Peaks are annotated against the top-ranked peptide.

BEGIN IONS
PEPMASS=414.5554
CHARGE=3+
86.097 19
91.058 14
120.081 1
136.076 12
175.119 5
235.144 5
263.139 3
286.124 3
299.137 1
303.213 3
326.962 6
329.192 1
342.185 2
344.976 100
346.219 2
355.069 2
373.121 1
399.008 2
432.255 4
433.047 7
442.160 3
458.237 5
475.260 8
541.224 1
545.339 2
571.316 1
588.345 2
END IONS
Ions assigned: 175.119 is y1; 346.219 is y2; 475.260 is y3; 588.345 is y4; 263.139 is b2; 541.224 is b4; 329.192 is y2-NH3; 458.237 is y3-NH3; 571.316 is y4-NH3; 235.144 is a2; 442.160 is internal YYD; 86.097 is imm(L/I); 136.076 is imm(Y)
Hits:
1. VYYDLLEK[+43.0058]R (confidence 90%)
Error: -0.7 ppm; Share of listed intensity explained: 31%; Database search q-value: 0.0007; Residues the ladder does not order: V1-Y2, Y3-D4

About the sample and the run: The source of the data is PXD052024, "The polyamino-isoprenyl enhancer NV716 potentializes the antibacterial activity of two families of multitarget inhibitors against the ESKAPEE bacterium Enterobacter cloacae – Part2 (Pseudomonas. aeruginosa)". Derived from Pseudomonas aeruginosa BWHPSA046. Experimental condition: strain: PAO1; material: total cell lysate; extract: streptavidin enrichment of desthiobiotin-clicked proteins. The digesting enzyme was trypsin. What were the spectra measured on? Q Exactive Plus. These are deconvoluted peaks, so an ion of higher charge, the precursor included, can appear at its 1+ m/z.